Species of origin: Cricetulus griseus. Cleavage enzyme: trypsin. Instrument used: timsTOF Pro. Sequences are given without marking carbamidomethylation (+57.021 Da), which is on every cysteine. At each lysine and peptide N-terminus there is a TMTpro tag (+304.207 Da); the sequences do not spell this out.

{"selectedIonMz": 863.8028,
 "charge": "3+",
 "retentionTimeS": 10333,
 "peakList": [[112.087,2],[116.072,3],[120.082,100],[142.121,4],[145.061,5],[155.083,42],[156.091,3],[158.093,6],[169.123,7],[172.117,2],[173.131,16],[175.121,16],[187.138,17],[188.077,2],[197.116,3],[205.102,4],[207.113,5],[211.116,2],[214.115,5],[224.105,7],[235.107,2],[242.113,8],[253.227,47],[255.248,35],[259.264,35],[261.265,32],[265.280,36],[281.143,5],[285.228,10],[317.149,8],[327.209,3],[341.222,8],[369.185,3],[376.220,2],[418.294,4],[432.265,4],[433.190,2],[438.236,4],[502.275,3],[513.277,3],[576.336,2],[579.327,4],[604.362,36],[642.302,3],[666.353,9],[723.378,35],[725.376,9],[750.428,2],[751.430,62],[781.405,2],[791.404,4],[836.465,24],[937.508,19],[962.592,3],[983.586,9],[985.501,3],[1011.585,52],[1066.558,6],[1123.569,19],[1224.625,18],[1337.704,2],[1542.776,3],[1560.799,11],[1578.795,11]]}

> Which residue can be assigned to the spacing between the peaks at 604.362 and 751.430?
The gap is 147.068, which matches phenylalanine (F), residue mass 147.068.

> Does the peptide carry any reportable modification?
Negative.

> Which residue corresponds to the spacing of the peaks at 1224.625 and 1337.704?
The gap amounts to 113.079; the matching residue is leucine or isoleucine (L/I) at residue mass 113.084.

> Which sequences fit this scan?
LGEFLFPGSLTGETLGSFSGLR (0.99)

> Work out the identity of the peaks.
y1 = 175.121, y4 = 432.265, y5 = 579.327, y6 = 666.353, y7 = 723.378, y8 = 836.465, y9 = 937.508, y10 = 1066.558, y11 = 1123.569, y12 = 1224.625, y13 = 1337.704, y16 = 1578.795, b1 = 418.294, b3 = 604.362, b4 = 751.430, b6 = 1011.585, y1-NH3 = 158.093, y16-H2O = 1560.799, y16-NH3^2+ = 781.405, a6 = 983.586, int(GS) = 145.061, int(PG) = 155.083, int(SF-CO) = 207.113, int(PGS-H2O) = 224.105, int(SF) = 235.107, int(PGS) = 242.113, imm. R-NH3 = 112.087, imm. F = 120.082

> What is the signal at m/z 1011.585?
At m/z 1011.585 the ion is b6, which denotes the first 6 residues (LGEFLF), charge 1+.

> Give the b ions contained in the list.
b1, b3, b4 and b6.